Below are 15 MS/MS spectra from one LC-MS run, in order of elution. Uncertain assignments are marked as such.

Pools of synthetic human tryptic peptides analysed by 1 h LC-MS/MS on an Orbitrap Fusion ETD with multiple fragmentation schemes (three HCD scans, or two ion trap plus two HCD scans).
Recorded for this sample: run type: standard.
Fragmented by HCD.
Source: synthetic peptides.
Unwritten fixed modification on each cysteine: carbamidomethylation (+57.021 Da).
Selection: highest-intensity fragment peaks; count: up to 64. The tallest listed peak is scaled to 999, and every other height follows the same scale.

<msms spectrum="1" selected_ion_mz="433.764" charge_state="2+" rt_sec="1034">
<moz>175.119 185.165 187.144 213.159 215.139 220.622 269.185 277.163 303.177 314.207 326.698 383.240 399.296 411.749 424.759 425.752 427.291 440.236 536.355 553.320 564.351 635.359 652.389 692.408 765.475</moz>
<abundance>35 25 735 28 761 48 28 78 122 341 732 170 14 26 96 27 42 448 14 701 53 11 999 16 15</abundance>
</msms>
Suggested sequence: TLVIHQR
Confidence in the match: high, 99%
Bond coverage: 6 of 6
Order not fixed by the main ion series: none
Annotation:
mz,ion
652.389,y5+
215.139,b2+
187.144,a2+
326.698,y5++
553.320,y4+
440.236,y3+
314.207,b3+
383.240,y6++
303.177,y2+
424.759,parent-H2O++
277.163,y4++
564.351,b5+
427.291,b4+
175.119,y1+
213.159,internal LV
185.165,internal LV-CO
692.408,b6+
765.475,y6+
536.355,a5+
399.296,a4+
635.359,y5-NH3+

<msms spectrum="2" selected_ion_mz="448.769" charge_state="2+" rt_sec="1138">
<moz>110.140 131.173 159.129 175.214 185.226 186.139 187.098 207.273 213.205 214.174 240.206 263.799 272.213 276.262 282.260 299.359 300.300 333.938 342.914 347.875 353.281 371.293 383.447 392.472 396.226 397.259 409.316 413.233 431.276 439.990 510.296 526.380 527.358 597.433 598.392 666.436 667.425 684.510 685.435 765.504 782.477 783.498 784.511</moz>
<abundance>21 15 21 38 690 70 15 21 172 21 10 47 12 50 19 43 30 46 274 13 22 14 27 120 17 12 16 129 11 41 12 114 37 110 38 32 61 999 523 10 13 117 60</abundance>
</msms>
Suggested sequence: LVSALHTR
Confidence in the match: low, 60%
Close rivals: something else, low, 40%
Annotation:
mz,ion
413.233,y3+

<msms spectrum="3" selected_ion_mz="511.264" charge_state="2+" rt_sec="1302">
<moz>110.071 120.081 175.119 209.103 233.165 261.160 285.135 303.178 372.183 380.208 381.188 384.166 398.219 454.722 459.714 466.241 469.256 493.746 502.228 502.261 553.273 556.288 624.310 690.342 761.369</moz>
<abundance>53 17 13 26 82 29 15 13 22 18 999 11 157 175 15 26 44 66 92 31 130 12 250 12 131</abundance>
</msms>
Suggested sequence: LFHASYGAR
Confidence in the match: high, 99%
Bond coverage: 7 of 8
Order not fixed by the main ion series: G7-A8
Annotation:
mz,ion
381.188,y7++
624.310,y6+
454.722,y8++
398.219,b3+
761.369,y7+
553.273,y5+
233.165,a2+
110.071,imm. H
469.256,b4+
502.261,parent-H2O++
261.160,b2+
466.241,y4+
209.103,internal HA
372.183,y7-H2O++
380.208,b3-H2O+
120.081,imm. F
285.135,internal FH
303.178,y3+
175.119,y1+
556.288,b5+

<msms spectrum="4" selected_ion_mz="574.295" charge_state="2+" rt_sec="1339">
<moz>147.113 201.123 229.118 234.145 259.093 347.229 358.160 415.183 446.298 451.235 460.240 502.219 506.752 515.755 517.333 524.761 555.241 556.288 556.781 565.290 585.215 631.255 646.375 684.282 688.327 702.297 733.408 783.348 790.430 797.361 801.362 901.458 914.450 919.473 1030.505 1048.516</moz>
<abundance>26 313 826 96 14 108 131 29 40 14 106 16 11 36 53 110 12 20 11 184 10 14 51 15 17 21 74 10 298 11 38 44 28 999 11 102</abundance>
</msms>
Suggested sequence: VEEGSEAVLSK
Confidence in the match: high, 99%
Bond coverage: 10 of 10
Order not fixed by the main ion series: none
Annotation:
mz,ion
919.473,y9+
229.118,b2+
201.123,a2+
790.430,y8+
565.290,parent-H2O++
358.160,b3+
524.761,y10++
347.229,y3+
460.240,y9++
1048.516,y10+
234.145,y2+
733.408,y7+
517.333,y5+
646.375,y6+
901.458,y9-H2O+
446.298,y4+
801.362,b8+
515.755,y10-H2O++
415.183,b4+
914.450,b9+
147.113,y1+
702.297,b7+
502.219,b5+
684.282,b7-H2O+
631.255,b6+
259.093,internal EE
451.235,y9-H2O++
1030.505,y10-H2O+
783.348,b8-H2O+

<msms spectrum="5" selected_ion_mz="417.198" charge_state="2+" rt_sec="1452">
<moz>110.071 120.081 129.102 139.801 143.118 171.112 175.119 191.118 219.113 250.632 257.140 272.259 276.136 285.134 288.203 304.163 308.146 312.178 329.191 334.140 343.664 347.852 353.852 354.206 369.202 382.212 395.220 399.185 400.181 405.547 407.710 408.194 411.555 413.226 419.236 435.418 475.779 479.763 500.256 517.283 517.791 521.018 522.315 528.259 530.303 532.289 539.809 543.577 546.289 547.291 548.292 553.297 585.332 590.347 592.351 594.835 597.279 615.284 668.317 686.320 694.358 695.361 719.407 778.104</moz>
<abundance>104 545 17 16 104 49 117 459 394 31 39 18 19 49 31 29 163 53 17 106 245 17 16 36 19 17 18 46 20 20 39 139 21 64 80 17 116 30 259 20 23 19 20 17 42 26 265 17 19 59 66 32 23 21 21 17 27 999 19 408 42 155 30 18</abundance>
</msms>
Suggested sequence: FADSTHR
Confidence in the match: high, 99%
Bond coverage: 6 of 6
Order not fixed by the main ion series: none
Annotation:
mz,ion
615.284,y5+
120.081,imm. F
191.118,a2+
686.320,y6+
219.113,b2+
500.256,y4+
343.664,y6++
308.146,y5++
408.194,parent-H2O++
175.119,y1+
334.140,b3+
110.071,imm. H
413.226,y3+
312.178,y2+
250.632,y4++
597.279,y5-H2O+

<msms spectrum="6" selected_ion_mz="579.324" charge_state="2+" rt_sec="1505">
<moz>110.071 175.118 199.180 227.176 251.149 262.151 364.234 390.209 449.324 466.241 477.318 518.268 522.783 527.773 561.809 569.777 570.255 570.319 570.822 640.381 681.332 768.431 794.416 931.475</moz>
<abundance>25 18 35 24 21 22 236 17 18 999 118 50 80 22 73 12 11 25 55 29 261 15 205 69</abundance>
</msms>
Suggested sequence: LLHIYQQSR
Confidence in the match: high, 99%
Bond coverage: 8 of 8
Order not fixed by the main ion series: none
Annotation:
mz,ion
466.241,y7++
681.332,y5+
364.234,b3+
794.416,y6+
477.318,b4+
522.783,y8++
931.475,y7+
518.268,y4+
199.180,a2+
640.381,b5+
570.319,parent-H2O++
110.071,imm. H
227.176,b2+
262.151,y2+
251.149,internal LH
175.118,y1+
449.324,a4+
390.209,y3+

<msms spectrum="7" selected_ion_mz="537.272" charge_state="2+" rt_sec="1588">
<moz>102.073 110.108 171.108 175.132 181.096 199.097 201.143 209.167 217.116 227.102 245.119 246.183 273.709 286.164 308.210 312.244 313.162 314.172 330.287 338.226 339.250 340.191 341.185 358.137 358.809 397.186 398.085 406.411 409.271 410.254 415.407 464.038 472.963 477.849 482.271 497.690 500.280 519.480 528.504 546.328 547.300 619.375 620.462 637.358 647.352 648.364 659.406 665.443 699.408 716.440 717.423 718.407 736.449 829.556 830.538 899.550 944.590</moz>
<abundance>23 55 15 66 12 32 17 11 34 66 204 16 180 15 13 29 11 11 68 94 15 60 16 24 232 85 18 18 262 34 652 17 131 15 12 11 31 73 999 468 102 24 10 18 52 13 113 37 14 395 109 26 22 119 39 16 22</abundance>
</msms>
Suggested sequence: EDLGLHAYR
Confidence in the match: low, 60%
Close rivals: something else, low, 40%
Annotation: -

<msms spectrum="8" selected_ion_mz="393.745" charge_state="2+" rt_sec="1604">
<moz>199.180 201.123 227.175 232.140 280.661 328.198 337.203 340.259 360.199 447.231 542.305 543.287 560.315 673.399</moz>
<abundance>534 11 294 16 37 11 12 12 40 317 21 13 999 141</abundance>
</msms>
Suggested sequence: LLLSQGR
Confidence in the match: high, 99%
Bond coverage: 5 of 6
Order not fixed by the main ion series: G6-R7
Annotation:
mz,ion
560.315,y5+
199.180,a2+
447.231,y4+
227.175,b2+
673.399,y6+
360.199,y3+
280.661,y5++
542.305,y5-H2O+
232.140,y2+
543.287,y5-NH3+
337.203,y6++
340.259,b3+
328.198,y6-H2O++
201.123,internal LS

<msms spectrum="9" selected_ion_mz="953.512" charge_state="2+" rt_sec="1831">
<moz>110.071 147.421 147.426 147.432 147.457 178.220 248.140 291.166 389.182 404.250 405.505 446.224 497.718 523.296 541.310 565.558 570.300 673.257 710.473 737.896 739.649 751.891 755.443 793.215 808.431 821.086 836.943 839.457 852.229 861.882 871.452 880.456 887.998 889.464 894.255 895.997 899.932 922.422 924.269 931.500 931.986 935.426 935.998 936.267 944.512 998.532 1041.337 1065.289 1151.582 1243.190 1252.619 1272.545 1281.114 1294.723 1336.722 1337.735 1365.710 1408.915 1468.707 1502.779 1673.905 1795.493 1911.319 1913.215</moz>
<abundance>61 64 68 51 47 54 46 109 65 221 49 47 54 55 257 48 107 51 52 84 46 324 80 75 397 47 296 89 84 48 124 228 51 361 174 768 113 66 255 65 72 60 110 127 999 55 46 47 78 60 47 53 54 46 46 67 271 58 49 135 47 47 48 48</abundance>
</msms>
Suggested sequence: DLGQRPLQNETLHLGSK
Confidence in the match: high, 99%
Bond coverage: 11 of 16
Order not fixed by the main ion series: G3-R5, P6-Q8, N9-E10
Annotation:
mz,ion
944.512,parent-H2O++
895.997,y16++
808.431,b14++
751.891,b13++
836.943,b15++
1365.710,b12+
541.310,y5+
880.456,b16++
404.250,y4+
1502.779,b13+
871.452,b16-H2O++
291.166,y3+
570.300,b5+
839.457,y15++
755.443,y7+
1151.582,b10+
1337.735,y12+ iso1
110.071,imm. H
998.532,y9+
523.296,y5-H2O+
1252.619,b11+
1336.722,y12+

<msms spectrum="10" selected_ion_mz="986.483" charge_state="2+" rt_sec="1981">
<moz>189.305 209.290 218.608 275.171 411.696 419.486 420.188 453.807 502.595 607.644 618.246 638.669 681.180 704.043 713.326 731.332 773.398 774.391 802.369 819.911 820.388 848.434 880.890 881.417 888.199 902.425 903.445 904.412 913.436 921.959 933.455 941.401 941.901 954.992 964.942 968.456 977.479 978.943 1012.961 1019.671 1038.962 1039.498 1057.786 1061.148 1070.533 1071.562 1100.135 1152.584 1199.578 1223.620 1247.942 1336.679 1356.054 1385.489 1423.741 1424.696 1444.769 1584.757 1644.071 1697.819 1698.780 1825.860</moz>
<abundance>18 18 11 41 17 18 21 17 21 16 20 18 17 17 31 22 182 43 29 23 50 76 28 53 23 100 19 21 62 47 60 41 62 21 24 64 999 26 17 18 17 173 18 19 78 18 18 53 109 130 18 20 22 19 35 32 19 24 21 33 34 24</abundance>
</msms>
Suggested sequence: EFGSQSIAIHEPQCLQK
Confidence in the match: high, 99%
Bond coverage: 13 of 16
Order not fixed by the main ion series: S4-Q5, P12-Q13, C14-L15
Annotation:
mz,ion
977.479,parent-H2O++
773.398,y6+
1039.498,y8+
1223.620,y10+
1199.578,b11+
902.425,y7+
1070.533,b10+
848.434,y15++
913.436,b16++
933.455,b9+
1152.584,y9+
820.388,b8+
921.959,y16++
275.171,y2+
1423.741,y12+
1697.819,b15+
1424.696,b13+
802.369,b8-H2O+
1825.860,b16+
819.911,y14++
731.332,b7-H2O+
420.188,internal FGSQ
904.412,b16-H2O++
1336.679,y11+
618.246,b6-H2O+

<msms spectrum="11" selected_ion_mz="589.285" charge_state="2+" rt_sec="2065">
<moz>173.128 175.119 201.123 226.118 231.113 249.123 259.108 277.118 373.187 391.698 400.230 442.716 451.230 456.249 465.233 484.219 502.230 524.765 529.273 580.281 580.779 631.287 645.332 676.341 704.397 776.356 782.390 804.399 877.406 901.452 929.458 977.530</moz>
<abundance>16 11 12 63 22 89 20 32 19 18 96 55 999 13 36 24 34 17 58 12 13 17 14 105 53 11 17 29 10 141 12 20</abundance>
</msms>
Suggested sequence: EFPQFEPQR
Confidence in the match: high, 99%
Bond coverage: 7 of 8
Order not fixed by the main ion series: P7-Q8
Annotation:
mz,ion
451.230,y7++
901.452,y7+
676.341,y5+
400.230,y3+
249.123,a2+
226.118,internal PQ
529.273,y4+
442.716,y7-NH3++
502.230,b4+
277.118,b2+
804.399,y6+
484.219,b4-H2O+
259.108,b2-H2O+
373.187,internal FPQ
631.287,b5-H2O+
524.765,y8++
580.779,parent-H2O++ iso1
580.281,parent-H2O++
175.119,y1+

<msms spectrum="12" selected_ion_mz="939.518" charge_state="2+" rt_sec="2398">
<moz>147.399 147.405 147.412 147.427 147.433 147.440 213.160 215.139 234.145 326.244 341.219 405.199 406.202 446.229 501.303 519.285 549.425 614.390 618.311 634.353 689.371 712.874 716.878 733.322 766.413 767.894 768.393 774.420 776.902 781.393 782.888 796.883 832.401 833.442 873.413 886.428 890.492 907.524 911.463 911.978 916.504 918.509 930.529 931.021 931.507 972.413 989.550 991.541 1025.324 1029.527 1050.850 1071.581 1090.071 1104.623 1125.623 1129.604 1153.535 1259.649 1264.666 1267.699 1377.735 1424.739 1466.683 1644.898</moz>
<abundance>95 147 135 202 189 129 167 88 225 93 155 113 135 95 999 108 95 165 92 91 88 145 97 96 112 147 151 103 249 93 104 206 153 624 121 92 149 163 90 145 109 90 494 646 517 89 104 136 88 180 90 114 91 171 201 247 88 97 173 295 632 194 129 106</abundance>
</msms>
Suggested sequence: VILQGQNHTLCLPGLSK
Confidence in the match: high, 99%
Bond coverage: 11 of 16
Order not fixed by the main ion series: V1-I2, G5-N7, P13-G14, S16-K17
Annotation:
mz,ion
501.303,y5+
931.021,parent-NH3++
1377.735,b12+
833.442,y15++
930.529,parent-H2O++
776.902,y14++
234.145,y2+
1125.623,y10+
1424.739,y13+
1264.666,b11+
1104.623,b10+
213.160,b2+
614.390,y6+
768.393,y14-NH3++
890.492,b8+
767.894,y14-H2O++
712.874,y13++
991.541,b9+
766.413,b14++
1644.898,b15+
774.420,y7+
326.244,b3+
689.371,b12++
215.139,internal TL

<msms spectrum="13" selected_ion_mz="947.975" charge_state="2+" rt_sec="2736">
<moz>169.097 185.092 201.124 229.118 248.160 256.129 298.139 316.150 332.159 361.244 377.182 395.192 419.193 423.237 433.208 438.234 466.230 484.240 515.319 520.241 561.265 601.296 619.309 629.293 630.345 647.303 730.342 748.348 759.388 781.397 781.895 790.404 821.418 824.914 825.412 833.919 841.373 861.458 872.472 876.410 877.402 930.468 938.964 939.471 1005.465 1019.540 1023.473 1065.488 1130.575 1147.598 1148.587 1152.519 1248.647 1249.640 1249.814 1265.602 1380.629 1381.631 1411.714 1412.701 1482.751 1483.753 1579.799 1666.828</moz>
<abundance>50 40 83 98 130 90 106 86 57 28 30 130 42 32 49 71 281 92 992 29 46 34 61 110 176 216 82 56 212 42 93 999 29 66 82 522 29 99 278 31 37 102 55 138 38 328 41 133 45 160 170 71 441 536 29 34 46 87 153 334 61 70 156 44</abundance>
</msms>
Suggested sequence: EVSPAYTQFLEDPGLTK
Confidence in the match: high, 99%
Bond coverage: 13 of 16
Order not fixed by the main ion series: E1-V2, P13-G14, T16-K17
Annotation:
mz,ion
790.404,y14++
515.319,y5+
1249.640,y11+ iso1
833.919,y15++
1248.647,y11+
1019.540,y9+
466.230,b5-H2O+
872.472,y8+
647.303,b6+
759.388,y7+
630.345,y6+
1147.598,y10+
1579.799,y14+
1411.714,y12+
248.160,y2+
395.192,b4-H2O+
629.293,b6-H2O+
298.139,b3-H2O+
229.118,b2+
781.895,y14-NH3++
484.240,b5+
256.129,internal SPA
316.150,b3+
201.124,a2+
825.412,y15-NH3++
730.342,b7-H2O+
1483.753,y13+ iso1
824.914,y15-H2O++
619.309,a6+
1482.751,y13+
332.159,internal PAY
748.348,b7+
938.964,parent-H2O++
169.097,internal PA
433.208,internal PAYT
561.265,internal PAYTQ
1380.629,b12+
1130.575,y10-NH3+
1666.828,y15+
781.397,y14-H2O++
419.193,internal SPAY
1023.473,b9+
185.092,internal SP
1005.465,b9-H2O+
1265.602,b11+
876.410,b8+
377.182,internal TQF
361.244,y3+

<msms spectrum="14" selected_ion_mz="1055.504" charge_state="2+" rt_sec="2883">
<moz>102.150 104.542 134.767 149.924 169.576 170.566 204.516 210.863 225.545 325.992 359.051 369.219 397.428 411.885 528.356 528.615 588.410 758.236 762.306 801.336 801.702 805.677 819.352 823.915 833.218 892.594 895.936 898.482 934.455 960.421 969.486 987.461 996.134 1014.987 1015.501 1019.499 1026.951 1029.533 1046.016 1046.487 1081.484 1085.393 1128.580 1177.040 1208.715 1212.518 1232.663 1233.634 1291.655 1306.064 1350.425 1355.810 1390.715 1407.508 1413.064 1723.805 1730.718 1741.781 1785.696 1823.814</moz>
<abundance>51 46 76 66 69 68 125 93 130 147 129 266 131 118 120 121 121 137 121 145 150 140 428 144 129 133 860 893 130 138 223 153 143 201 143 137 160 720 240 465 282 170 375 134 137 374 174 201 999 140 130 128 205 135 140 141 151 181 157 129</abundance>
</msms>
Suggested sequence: GDFPTDSVYVMPTVTMPPR
Confidence in the match: fairly high, 90%
Bond coverage: 8 of 18
Order not fixed by the main ion series: G1-D2, P4-S7, P12-M16, P17-R19
Annotation:
mz,ion
1291.655,y11+
898.482,y8+
895.936,y16++
1029.533,y9+
1046.487,parent-H2O++
819.352,b8+
1128.580,y10+
1212.518,b11+
1081.484,b10+
369.219,y3+
969.486,y17++
1390.715,y12+
1741.781,b16+
801.336,b8-H2O+
1723.805,b16-H2O+

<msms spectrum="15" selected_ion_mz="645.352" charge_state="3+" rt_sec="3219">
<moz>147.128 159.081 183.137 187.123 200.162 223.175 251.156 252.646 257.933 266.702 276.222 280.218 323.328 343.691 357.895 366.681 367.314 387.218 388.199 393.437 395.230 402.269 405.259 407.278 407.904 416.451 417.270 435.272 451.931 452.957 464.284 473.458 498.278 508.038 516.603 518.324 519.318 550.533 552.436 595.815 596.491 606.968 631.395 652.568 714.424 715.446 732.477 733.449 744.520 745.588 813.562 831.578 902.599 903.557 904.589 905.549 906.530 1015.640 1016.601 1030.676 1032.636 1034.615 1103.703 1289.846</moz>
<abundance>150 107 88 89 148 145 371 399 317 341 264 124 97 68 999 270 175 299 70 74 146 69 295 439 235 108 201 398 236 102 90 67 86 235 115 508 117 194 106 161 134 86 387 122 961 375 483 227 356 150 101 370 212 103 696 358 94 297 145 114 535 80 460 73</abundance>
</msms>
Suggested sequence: HLPSPISVAQCLLLEEK
Confidence in the match: low, 60%
Close rivals: something else, low, 40%
Annotation: -